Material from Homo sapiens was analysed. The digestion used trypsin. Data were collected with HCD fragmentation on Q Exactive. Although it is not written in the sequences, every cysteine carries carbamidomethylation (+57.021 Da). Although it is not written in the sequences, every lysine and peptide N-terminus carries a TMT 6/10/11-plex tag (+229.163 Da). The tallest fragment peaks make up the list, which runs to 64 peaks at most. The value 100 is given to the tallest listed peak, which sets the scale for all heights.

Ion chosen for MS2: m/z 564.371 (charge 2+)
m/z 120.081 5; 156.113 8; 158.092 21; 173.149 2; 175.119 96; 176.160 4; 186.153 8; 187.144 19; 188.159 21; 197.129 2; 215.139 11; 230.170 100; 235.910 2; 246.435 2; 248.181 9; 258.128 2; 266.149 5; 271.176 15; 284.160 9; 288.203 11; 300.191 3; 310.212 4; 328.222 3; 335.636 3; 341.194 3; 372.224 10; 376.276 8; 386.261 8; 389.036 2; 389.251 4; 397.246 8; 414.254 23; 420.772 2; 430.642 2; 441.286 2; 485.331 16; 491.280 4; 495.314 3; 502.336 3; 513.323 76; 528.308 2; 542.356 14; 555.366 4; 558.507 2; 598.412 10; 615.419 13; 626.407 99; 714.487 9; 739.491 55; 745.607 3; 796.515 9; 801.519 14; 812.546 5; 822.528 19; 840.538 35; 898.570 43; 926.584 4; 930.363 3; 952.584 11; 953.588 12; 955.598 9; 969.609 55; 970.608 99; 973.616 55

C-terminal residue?
Arginine, symbol R.

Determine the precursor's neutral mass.
1126.727 Da, the result of (m/z minus 1.00728) times 2.

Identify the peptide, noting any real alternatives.
PSVLLTLR, near certain

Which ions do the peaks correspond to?
158.09 y1-NH3, 175.12 y1, 187.14 int(LT-CO), 197.13 int(LT-H2O), 215.14 int(LT), 230.17 whole tag, 271.18 y2-NH3, 288.20 y2, 300.19 int(SVL), 310.21 int(LLT-H2O), 328.22 int(LLT), 372.22 y3-NH3, 386.26 a2, 389.25 y3, 414.25 b2, 485.33 a3, 495.31 b3-H2O, 502.34 y4, 513.32 b3, 555.37 precursor-H2O++, 598.41 a4, 615.42 y5, 626.41 b4, 714.49 y6, 739.49 b5, 801.52 y7, 812.55 a6, 822.53 b6-H2O, 840.54 b6

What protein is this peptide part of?
Xaa-Pro dipeptidase (PEPD, P12955), residues 141 to 148.

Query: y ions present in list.
y1, y2, y3, y4, y5, y6 and y7.

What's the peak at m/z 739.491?
The ion b5 gives the peak at m/z 739.491; it corresponds to the first 5 residues (PSVLL), charge 1+.